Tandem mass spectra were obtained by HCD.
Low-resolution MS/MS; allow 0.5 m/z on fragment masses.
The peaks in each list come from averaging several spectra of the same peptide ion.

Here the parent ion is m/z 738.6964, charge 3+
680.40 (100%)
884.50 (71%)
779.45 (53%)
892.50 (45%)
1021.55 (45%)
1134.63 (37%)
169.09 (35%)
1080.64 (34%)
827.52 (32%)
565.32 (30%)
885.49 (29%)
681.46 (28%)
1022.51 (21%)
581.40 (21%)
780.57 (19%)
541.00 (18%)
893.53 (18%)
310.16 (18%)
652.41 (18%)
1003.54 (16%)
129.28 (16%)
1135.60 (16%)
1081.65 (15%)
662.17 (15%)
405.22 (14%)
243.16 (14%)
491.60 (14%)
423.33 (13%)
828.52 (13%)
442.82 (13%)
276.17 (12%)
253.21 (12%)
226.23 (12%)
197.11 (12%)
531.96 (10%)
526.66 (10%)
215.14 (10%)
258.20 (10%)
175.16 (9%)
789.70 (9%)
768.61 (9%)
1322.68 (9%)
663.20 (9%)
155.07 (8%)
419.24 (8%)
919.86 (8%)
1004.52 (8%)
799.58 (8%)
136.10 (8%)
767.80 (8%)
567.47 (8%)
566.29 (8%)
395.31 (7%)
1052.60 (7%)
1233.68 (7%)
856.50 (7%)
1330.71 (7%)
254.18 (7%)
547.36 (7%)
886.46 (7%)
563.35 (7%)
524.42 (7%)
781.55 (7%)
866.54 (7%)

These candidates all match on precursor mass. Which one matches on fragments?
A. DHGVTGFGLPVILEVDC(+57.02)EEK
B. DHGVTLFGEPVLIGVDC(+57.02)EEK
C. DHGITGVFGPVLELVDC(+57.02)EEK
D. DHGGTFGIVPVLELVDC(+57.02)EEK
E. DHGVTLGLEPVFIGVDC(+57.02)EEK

Final answer: C, DHGITGVFGPVLELVDC(+57.02)EEK. How many b and y ions does each candidate match? 19 for A, 12 for B, 26 for C, 22 for D and 9 for E.

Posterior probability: 0.99
Identified fragments:
129.28	y1-18
253.21	b2
258.20	y2-18
276.17	y2
310.16	b3
395.31	a4
405.22	y3
423.33	b4
442.82	b9^2
491.60	b10^2
524.42	b5
531.96	b11-18^2
541.00	b11^2
547.36	y4-18
563.35	b6-18
565.32	y4
566.29	y4 13C
581.40	b6
652.41	a7
662.17	b13^2
680.40	b7 or y5
779.45	y6
780.57	y6 13C
799.58	a8
827.52	b8
828.52	b8 13C
856.50	a9
866.54	b9-18
884.50	b9
885.49	b9 13C
892.50	y7
893.53	y7 13C
1003.54	y8-18
1021.55	y8
1022.51	y8 13C
1052.60	a11
1080.64	b11
1081.65	b11 13C
1134.63	y9
1135.60	y9 13C
1233.68	y10
1322.68	b13
1330.71	y11